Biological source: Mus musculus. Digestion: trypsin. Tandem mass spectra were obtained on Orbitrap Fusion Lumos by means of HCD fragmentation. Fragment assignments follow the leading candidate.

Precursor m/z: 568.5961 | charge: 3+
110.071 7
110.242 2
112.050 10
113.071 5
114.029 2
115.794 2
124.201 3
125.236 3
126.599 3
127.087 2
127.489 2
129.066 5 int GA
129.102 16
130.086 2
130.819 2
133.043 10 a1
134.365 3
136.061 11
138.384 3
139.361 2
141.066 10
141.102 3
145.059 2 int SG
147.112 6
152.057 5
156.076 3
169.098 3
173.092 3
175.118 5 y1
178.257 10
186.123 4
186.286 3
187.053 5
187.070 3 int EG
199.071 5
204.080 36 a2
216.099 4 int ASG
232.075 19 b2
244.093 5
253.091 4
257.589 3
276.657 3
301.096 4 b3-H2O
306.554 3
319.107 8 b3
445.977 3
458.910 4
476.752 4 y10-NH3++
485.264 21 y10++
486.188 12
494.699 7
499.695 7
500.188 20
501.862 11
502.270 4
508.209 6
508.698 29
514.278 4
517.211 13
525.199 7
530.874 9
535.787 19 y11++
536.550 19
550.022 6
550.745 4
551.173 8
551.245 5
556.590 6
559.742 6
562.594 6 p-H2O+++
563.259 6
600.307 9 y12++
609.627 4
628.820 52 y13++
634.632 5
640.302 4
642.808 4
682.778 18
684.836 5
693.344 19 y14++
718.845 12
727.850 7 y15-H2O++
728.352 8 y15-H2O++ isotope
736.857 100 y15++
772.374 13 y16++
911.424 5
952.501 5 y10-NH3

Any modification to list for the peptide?
Yes - carbamidomethylation on C1.

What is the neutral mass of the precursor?
Neutral mass: 1702.766 Da; formula: (m/z − 1.00728) × 3.

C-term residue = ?
R = arginine.

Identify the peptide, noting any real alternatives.
C[+57.0215]ASEGETPSASGAARPR [very strong]

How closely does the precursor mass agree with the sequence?
The computed m/z is 568.5970; the error is therefore -1.7 ppm.

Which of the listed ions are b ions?
b2 and b3.

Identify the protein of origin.
Beta-1,3-galactosyltransferase 6 (B3galt6, Q91Z92), residues 32 to 48.

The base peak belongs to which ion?
The peak at m/z 736.857 comes from y15++, that is, the last 15 residues (SEGETPSASGAARPR), charge 2+.